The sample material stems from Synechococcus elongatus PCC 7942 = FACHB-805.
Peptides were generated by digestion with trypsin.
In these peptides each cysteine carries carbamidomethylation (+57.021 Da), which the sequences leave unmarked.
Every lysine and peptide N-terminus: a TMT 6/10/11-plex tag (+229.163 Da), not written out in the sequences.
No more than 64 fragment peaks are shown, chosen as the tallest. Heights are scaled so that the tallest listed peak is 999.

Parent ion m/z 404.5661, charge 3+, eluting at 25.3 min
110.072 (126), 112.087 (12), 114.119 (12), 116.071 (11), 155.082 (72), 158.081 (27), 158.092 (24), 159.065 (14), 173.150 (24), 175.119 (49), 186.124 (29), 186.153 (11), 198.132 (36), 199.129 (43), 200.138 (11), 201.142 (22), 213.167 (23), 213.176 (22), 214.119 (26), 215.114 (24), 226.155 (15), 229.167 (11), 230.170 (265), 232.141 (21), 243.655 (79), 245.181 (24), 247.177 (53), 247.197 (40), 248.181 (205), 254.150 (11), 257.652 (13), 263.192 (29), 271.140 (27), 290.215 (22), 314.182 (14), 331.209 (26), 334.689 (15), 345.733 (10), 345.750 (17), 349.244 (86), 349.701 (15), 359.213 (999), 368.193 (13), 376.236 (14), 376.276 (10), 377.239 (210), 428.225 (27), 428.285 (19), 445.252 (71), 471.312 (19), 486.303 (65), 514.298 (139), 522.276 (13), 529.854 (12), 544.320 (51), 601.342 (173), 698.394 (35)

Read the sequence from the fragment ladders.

The 3+ precursor ion, m/z 404.5661, has neutral mass 1210.676 Da.

y ions read from the C-terminal end; the starting point is water plus a proton (19.018):
y1 175.119: +156.101 = R
y2 232.141: +57.022 = G
y3 331.209: +99.068 = V
y4 445.252: +114.043 = N
y5 544.320: +99.068 = V
y6 601.342: +57.022 = G
y7 698.394: +97.052 = P
Delta (MH+ - last y): 513.29 = tentatively F + H, after taking off the terminal +229.16, order unknown

In the b series, reading runs from the N-terminus and begins at a proton (1.007):
b1 377.239: +376.232 = F with the terminal +229.16
b2 514.298: +137.059 = H

Matched to FHPGVNVGR, 1210.677 Da calc.

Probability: 99%
Assigned peaks: 175.119: y1 | 232.141: y2 | 331.209: y3 | 445.252: y4 | 544.320: y5 | 601.342: y6 | 698.394: y7 | 349.701: y7^2 | 377.239: b1 | 514.298: b2 | 257.652: b2^2 | 334.689: b4^2 | 158.092: y1-NH3 | 215.114: y2-NH3 | 314.182: y3-NH3 | 428.225: y4-NH3 | 349.244: a1 | 486.303: a2 | 254.150: internal PGV | 271.140: internal GVN | 368.193: internal PGVN | 110.072: imm. H | 112.087: imm. R-NH3 | 230.170: whole tag